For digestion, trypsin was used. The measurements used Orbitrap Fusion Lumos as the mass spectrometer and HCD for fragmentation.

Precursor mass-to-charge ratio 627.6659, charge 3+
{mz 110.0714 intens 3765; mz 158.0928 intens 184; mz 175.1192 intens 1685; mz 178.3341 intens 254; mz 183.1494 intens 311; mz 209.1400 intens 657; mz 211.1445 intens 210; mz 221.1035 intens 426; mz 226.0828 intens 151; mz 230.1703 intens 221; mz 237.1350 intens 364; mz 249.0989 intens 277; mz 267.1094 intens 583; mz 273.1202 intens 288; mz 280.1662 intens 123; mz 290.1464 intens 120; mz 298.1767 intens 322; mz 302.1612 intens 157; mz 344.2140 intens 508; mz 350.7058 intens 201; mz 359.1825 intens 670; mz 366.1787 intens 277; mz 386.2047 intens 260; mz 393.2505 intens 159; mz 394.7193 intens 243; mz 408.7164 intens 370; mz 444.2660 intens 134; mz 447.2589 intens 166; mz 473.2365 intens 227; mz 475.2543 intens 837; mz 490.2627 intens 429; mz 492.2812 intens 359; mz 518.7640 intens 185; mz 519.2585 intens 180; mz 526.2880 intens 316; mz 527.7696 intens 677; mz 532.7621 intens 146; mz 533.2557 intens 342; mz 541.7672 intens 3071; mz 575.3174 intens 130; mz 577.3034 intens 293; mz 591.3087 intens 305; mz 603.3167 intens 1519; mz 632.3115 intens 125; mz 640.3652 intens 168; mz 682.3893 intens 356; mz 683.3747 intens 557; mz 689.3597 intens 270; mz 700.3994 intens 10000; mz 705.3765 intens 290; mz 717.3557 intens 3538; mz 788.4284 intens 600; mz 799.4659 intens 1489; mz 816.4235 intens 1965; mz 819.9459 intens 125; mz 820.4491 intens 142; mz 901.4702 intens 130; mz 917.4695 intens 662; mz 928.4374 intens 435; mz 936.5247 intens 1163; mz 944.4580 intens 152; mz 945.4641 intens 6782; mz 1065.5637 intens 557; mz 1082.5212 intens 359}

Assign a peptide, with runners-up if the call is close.
#1 (+229.16)-NMQNVEHVPLSLDR | 0.99

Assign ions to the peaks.
110.0714,Imm-H
158.0928,y1-NH3
175.1192,y1
183.1494,internal PL-CO
209.1400,internal HV-CO
211.1445,internal PL
230.1703,tag ion
237.1350,internal HV
249.0989,internal EH-H2O
267.1094,internal EH
273.1202,y2-NH3
280.1662,internal PLS-H2O
290.1464,y2
298.1767,internal PLS
344.2140,b1
350.7058,y6²⁺
366.1787,internal VEH
386.2047,y3-NH3
447.2589,a2
473.2365,y4-NH3
475.2543,b2
490.2627,y4
526.2880,internal PLSLD
532.7621,b7-H2O²⁺
533.2557,b7-NH3²⁺
541.7672,b7²⁺
575.3174,a3
603.3167,b3
682.3893,y6-H2O
683.3747,y6-NH3
689.3597,a4
700.3994,y6
717.3557,b4
788.4284,a5
799.4659,y7
816.4235,b5
917.4695,a6
928.4374,b6-NH3
936.5247,y8
945.4641,b6
1065.5637,y9
1082.5212,b7